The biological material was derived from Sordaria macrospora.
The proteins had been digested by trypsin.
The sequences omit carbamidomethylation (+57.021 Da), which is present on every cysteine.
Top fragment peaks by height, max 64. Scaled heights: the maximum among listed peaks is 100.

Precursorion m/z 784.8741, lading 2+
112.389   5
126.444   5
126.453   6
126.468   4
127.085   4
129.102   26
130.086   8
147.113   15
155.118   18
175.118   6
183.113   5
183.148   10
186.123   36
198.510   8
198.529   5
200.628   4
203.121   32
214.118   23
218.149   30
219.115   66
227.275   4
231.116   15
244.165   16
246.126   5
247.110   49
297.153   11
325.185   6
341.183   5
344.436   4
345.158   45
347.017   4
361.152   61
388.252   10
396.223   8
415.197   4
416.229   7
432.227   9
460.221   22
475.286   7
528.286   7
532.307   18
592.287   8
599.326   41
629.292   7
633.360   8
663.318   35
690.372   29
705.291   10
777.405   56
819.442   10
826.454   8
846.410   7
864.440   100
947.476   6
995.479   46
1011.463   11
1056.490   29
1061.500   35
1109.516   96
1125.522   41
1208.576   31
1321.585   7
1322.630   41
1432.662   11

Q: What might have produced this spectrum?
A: M[+15.9949]VNVNMSSGTGSGIAK (very strong, 99%)

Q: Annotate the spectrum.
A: 129.102 (y1-H2O), 130.086 (y1-NH3), 147.113 (y1), 183.113 (b2-CH4SO), 186.123 (internal-VN-CO), 214.118 (internal-VN), 218.149 (y2), 219.115 (a2), 247.110 (b2), 297.153 (b3-CH4SO), 345.158 (internal-VNM), 361.152 (b3), 388.252 (y4), 396.223 (b4-CH4SO), 432.227 (a4), 460.221 (b4), 475.286 (y5), 532.307 (y6), 633.360 (y7), 690.372 (y8), 777.405 (y9), 864.440 (y10), 995.479 (y11), 1109.516 (y12), 1208.576 (y13), 1322.630 (y14)

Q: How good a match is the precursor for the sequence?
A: Taking 784.8740 as the calculated m/z, the error equals +0.1 ppm.

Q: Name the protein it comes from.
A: F-actin-capping protein subunit alpha (SMACR_06334, A0A8S8ZZZ7), residues 198 to 213.

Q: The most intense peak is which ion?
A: That's y10 at m/z 864.440, in other words the last 10 residues (SSGTGSGIAK), charge 1+.